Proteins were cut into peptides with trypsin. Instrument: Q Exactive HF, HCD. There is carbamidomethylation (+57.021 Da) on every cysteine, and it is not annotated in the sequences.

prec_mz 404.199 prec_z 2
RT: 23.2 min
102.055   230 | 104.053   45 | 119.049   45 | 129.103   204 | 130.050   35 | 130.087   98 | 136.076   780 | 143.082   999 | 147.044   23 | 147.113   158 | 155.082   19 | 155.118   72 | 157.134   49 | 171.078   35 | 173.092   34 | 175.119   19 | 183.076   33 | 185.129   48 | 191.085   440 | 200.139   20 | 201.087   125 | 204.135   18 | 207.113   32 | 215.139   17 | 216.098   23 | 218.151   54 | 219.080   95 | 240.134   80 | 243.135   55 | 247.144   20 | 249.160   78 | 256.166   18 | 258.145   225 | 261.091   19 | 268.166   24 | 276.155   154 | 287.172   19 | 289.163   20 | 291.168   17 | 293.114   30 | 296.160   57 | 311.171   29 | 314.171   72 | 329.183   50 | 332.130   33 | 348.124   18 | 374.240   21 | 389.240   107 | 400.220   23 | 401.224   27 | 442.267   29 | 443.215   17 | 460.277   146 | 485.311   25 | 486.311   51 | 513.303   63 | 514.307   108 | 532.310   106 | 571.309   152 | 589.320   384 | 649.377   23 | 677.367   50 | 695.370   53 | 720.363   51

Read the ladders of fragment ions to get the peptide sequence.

Converting the precursor at m/z 404.199 (2+) to neutral mass gives 806.383 Da.

We read the y series from the C-terminus, starting from water plus a proton (19.018):
y1 147.113: +128.095 = K
y2 276.155: +129.042 = E
y3 389.240: +113.085 = L/I
y4 460.277: +71.037 = A
y5 589.320: +129.043 = E
y6 720.363: +131.043 = M
Final y -> MH+: 87.03 = S

Take a proton (1.007) as the start and read the b series from the N-terminus:
b2 219.080: +218.073 = a gap that could be A + M(+15.99), or M + S
b3 348.124: +129.044 = E

With a calculated mass of 806.384 Da, SMEALEK is the matched peptide. Note that the steps do not separate L from I.

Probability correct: 0.99
Ions assigned:
- immonium E, 102.06
- immonium M, 104.05
- y1-H2O, 129.10
- y1-NH3, 130.09
- y1, 147.11
- a2, 191.09
- b2, 219.08
- y2-H2O, 258.15
- y2, 276.16
- internal EAL-H2O, 296.16
- internal EAL, 314.17
- internal MEA, 332.13
- b3, 348.12
- y3, 389.24
- y4-H2O, 442.27
- internal EALE, 443.22
- y4, 460.28
- y5-H2O, 571.31
- y5, 589.32
- y6, 720.36